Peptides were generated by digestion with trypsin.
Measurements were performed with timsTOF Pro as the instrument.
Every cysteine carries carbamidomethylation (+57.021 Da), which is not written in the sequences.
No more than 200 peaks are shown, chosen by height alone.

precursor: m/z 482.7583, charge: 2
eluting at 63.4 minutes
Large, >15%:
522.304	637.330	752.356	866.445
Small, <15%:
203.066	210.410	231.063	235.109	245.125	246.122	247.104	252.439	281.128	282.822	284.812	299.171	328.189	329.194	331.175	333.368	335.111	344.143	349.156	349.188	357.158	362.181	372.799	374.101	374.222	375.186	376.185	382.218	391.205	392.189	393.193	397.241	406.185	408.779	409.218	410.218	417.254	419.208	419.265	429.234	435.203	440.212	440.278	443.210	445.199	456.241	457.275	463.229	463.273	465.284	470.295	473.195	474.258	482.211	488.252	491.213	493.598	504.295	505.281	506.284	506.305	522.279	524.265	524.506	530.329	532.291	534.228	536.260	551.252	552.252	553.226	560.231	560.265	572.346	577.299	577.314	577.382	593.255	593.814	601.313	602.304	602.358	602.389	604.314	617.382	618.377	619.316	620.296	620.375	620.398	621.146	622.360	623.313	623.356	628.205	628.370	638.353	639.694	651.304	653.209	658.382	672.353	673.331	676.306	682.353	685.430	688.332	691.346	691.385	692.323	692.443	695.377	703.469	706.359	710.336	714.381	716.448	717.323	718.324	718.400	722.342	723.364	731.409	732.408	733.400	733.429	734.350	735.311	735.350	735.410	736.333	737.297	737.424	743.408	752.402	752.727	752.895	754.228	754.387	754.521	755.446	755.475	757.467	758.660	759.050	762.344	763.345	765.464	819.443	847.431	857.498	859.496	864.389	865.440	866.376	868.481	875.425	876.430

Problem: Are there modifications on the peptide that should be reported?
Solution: Nope.

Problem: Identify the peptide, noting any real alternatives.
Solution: VIDDIFSR (confident)

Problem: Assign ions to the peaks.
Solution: internal FS = 235.109; y2-NH3 = 245.125; b3 = 328.189; internal IDD = 344.143; internal DIF = 376.185; y3-H2O = 391.205; y3-NH3 = 392.189; y3-NH3 M+1 = 393.193; y3 = 409.218; b4 = 443.210; internal DDIF = 491.213; y4-H2O = 504.295; y4-NH3 = 505.281; y4 = 522.304; y5-H2O = 619.316; y5 = 637.330; y6-H2O = 734.350; y6 = 752.356; y7-H2O = 847.431; y7 = 865.440

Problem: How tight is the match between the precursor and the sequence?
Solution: The calculated m/z is 482.7585, so the error is -0.5 ppm.

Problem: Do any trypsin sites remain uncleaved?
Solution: Zero.

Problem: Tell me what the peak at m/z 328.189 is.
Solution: The signal at m/z 328.189 is annotated b3: the first 3 residues (VID), charge 1+.